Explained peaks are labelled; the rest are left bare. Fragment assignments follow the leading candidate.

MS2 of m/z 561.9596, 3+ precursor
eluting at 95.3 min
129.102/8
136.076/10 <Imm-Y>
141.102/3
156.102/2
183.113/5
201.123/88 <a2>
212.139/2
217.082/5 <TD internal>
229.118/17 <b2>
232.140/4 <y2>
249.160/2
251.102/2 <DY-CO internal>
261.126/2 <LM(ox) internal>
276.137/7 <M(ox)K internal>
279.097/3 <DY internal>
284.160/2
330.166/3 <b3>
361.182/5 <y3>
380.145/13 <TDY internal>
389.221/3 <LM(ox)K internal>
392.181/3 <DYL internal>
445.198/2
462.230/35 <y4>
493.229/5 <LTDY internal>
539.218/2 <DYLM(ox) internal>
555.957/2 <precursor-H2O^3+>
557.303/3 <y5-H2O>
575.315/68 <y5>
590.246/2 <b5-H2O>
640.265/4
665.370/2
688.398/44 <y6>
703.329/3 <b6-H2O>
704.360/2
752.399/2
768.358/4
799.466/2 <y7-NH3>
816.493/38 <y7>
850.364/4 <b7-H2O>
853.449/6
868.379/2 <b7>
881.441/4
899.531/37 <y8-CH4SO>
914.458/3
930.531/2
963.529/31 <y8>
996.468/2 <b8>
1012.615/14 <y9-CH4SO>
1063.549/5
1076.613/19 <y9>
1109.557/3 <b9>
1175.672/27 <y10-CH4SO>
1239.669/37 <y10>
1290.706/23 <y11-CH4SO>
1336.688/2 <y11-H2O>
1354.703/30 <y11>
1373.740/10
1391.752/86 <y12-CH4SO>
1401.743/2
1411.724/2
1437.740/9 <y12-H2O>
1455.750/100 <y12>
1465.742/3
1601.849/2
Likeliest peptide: DLTDYLM(ox)KILTERG (confident)
Monoisotopic mass: 1682.8549 Da
Backbone bonds with an ion: 11 of 13
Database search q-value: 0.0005
Observed mass: 1682.857 Da

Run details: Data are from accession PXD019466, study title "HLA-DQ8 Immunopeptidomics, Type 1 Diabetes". The biological material was derived from Homo sapiens. Cells lysed, HLA-DQ purified with anti-DQ antibody (SPV-L3), peptides eluted with acetic acid, RP-HPLC fractionated, concatenated fractions analysed by nanoLC on Orbitrap Fusion, data-dependent acquisition. The sample: material: B lymphoblastoid cells (EBV-transformed), HLA-DQ8 immunopurified peptides; extract: anti-HLA-DQ immunoaffinity, acid elution. A protease was not used on the sample before the peptides were measured. Note that the instrument was Orbitrap Fusion.